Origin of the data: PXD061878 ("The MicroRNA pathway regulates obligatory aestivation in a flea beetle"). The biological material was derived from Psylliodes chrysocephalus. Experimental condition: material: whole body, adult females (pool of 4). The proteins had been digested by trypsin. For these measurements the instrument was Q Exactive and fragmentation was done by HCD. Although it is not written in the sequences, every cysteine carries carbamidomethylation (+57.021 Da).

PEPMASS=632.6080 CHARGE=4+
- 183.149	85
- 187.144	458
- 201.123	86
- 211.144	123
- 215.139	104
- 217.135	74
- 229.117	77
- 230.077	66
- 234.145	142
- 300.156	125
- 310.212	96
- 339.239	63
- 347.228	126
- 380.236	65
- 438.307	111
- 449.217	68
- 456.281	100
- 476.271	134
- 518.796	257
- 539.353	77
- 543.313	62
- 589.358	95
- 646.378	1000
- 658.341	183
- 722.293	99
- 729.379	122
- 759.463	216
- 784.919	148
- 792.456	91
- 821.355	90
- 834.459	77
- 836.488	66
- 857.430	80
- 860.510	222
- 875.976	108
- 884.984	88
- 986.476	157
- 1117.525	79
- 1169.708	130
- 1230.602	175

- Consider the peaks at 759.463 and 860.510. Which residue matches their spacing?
  Gap of 101.047 observed, consistent with residue mass 101.048 for threonine (T).

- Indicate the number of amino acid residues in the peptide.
  A total of 23 residues.

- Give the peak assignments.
  234.145  y2
347.228  y3
476.271  y4
589.358  y5
646.378  y6
759.463  y7
380.236  y7++
860.510  y8
1169.708  y11
456.281  b4
543.313  b5
658.341  b6
729.379  b7
857.430  b8
986.476  b9
1117.525  b10
1230.602  b11
784.919  b14++
834.459  b15++
884.984  b16++
875.976  b16-H2O++
183.149  int. PL-CO
187.144  int. TI-CO
201.123  int. LS
211.144  int. PL
215.139  int. TI
300.156  int. GLE
310.212  int. PLV
339.239  int. LKP
438.307  int. KPLV

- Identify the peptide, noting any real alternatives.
  KDVLSDAQEMLKPLVTIGLEISK
Confidence in the match: 99%